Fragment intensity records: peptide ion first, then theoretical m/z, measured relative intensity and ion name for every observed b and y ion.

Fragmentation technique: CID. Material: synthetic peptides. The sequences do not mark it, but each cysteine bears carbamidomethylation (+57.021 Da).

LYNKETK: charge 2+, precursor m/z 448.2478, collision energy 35
147.113 76 <y1>
248.160 707 <y2>
253.153 11 <y4++>
260.150 33 <b4++>
277.155 207 <b2>
375.195 130 <b6++>
377.203 130 <y3>
391.198 348 <b3>
505.298 98 <y4>
519.293 250 <b4>
619.341 1000 <y5>
648.335 793 <b5>
749.383 141 <b6>
782.404 185 <y6>

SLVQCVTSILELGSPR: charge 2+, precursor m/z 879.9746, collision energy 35
272.172 150 <y2>
300.192 20 <b3>
359.204 530 <y3>
416.225 590 <y4>
428.250 40 <b4>
442.764 20 <y8++>
529.309 570 <y5>
588.281 70 <b5>
658.352 660 <y6>
687.349 150 <b6>
730.382 270 <y13++>
771.436 1000 <y7>
779.917 110 <y14++>
788.397 160 <b7>
836.459 30 <y15++>
884.520 50 <y8>
971.552 550 <y9>
988.513 180 <b9>
1072.600 740 <y10>
1101.597 230 <b10>
1171.668 220 <y11>
1230.640 250 <b11>
1331.699 290 <y12>
1343.724 350 <b12>
1400.745 460 <b13>
1459.757 80 <y13>
1487.777 200 <b14>

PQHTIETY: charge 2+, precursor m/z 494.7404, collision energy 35
182.081 610 <y1>
226.119 40 <b2>
283.129 600 <y2>
289.158 30 <b5++>
353.680 200 <b6++>
363.178 120 <b3>
382.185 60 <y6++>
404.203 1000 <b7++>
412.171 190 <y3>
446.214 70 <y7++>
464.225 240 <b4>
525.255 30 <y4>
577.309 400 <b5>
626.303 50 <y5>
706.352 750 <b6>
763.362 20 <y6>
807.400 610 <b7>

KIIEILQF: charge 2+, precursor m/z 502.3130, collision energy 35
166.086 310 <y1>
242.186 180 <b2>
242.660 20 <b4++>
294.145 280 <y2>
355.270 360 <b3>
407.229 710 <y3>
419.773 300 <b7++>
484.313 290 <b4>
520.313 160 <y4>
597.397 1000 <b5>
649.356 210 <y5>
710.481 570 <b6>
762.440 50 <y6>
838.540 930 <b7>

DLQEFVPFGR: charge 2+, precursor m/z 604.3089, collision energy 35
229.118 10 <b2>
357.177 50 <b3>
361.703 10 <y6++>
379.209 20 <y3>
426.224 10 <y7++>
476.262 1000 <y4>
486.219 130 <b4>
490.253 190 <y8++>
575.330 280 <y5>
633.288 180 <b5>
722.398 180 <y6>
732.356 710 <b6>
851.441 170 <y7>
976.477 20 <b8>
979.500 30 <y8>

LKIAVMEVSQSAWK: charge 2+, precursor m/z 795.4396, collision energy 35
242.186 80 <b2>
333.192 100 <y2>
355.270 110 <b3>
404.229 60 <y3>
426.307 110 <b4>
491.261 160 <y4>
525.376 270 <b5>
618.308 20 <y11++>
619.320 130 <y5>
629.347 20 <b12++>
656.416 230 <b6>
674.850 20 <y12++>
706.352 510 <y6>
722.387 40 <b13++>
738.898 130 <y13++>
785.459 280 <b7>
805.420 230 <y7>
884.527 330 <b8>
934.463 460 <y8>
971.559 130 <b9>
1065.503 1000 <y9>
1099.618 140 <b10>
1164.572 390 <y10>
1186.650 70 <b11>
1235.609 500 <y11>
1257.687 140 <b12>
1348.693 490 <y12>
1443.766 100 <b13>